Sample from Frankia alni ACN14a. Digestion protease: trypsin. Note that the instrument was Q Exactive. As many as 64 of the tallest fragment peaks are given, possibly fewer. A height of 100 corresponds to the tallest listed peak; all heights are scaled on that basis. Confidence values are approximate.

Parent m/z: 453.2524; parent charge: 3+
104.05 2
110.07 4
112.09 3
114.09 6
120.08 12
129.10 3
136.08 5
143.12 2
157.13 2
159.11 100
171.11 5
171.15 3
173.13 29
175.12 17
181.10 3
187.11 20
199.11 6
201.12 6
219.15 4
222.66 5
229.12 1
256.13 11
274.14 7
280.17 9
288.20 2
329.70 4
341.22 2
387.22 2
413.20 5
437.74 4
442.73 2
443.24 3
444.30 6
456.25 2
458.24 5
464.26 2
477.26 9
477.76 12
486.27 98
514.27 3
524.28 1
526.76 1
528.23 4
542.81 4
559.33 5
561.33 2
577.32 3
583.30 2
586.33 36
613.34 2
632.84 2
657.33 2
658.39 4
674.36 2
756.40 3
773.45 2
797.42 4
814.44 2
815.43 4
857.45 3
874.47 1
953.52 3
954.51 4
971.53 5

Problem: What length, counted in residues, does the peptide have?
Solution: It contains 12 residues.

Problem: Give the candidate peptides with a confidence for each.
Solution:
1. SVSIPTVDDLRR: 99%

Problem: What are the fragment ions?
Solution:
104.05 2 ?
110.07 4 ?
112.09 3 imm. R-NH3
114.09 6 ?
120.08 12 ?
129.10 3 ?
136.08 5 ?
143.12 2 ?
157.13 2 ?
159.11 100 a2
171.11 5 internal PT-CO
171.15 3 ?
173.13 29 internal SI-CO
175.12 17 y1
181.10 3 internal PT-H2O
187.11 20 b2
199.11 6 internal PT
201.12 6 internal SI
219.15 4 ?
222.66 5 y3^2
229.12 1 internal DL
256.13 11 b3-H2O
274.14 7 b3
280.17 9 y4^2
288.20 2 ?
329.70 4 ?
341.22 2 ?
387.22 2 ?
413.20 5 internal PTVD
437.74 4 y7^2
442.73 2 ?
443.24 3 ?
444.30 6 y3
456.25 2 ?
458.24 5 ?
464.26 2 ?
477.26 9 y8-H2O^2
477.76 12 y8-NH3^2
486.27 98 y8^2
514.27 3 ?
524.28 1 ?
526.76 1 ?
528.23 4 internal PTVDD
542.81 4 y9^2
559.33 5 y4
561.33 2 ?
577.32 3 y10-H2O^2
583.30 2 ?
586.33 36 y10^2
613.34 2 ?
632.84 2 ?
657.33 2 y5-NH3
658.39 4 ?
674.36 2 y5
756.40 3 y6-NH3
773.45 2 ?
797.42 4 ?
814.44 2 ?
815.43 4 ?
857.45 3 y7-NH3
874.47 1 y7
953.52 3 y8-H2O
954.51 4 y8-NH3
971.53 5 y8

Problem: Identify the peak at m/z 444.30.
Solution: The annotation at m/z 444.30 is y3, which stands for the last 3 residues (LRR), charge 1+.

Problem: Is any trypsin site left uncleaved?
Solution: Missed cleavages: 1; C-terminal to R11.

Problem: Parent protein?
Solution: Luciferase-like domain-containing protein (FRAAL3964, Q0RIR0), residues 204 to 215.

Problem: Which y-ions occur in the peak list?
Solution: y1, y3, y4, y5, y7, y8, y9 and y10.